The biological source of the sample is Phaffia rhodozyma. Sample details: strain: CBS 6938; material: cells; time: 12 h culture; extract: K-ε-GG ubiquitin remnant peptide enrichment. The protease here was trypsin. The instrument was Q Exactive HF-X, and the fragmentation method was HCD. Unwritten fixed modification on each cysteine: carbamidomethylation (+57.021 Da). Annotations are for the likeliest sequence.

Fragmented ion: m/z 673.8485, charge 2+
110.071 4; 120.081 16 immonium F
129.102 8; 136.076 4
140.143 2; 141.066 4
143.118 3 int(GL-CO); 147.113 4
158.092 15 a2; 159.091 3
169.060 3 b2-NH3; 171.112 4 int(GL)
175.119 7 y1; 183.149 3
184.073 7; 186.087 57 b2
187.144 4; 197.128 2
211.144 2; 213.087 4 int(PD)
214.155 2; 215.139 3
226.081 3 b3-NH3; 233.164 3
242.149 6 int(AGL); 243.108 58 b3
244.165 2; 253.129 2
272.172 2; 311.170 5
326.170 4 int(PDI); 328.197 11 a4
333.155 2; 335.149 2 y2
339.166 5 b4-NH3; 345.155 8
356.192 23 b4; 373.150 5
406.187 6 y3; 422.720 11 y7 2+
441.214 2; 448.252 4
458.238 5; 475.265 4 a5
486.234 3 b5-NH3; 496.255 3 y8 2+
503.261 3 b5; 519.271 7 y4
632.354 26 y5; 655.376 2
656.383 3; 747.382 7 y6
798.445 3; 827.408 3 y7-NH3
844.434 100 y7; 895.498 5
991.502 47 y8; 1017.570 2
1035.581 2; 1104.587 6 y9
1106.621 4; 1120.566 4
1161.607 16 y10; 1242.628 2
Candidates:
* NAGLFPDIIACR, probability 99%
Modifications: only the fixed ones; Precursor mass error: +0.9 ppm; Backbone bonds with an ion: 10 of 11; Order taken from the database: N1-A2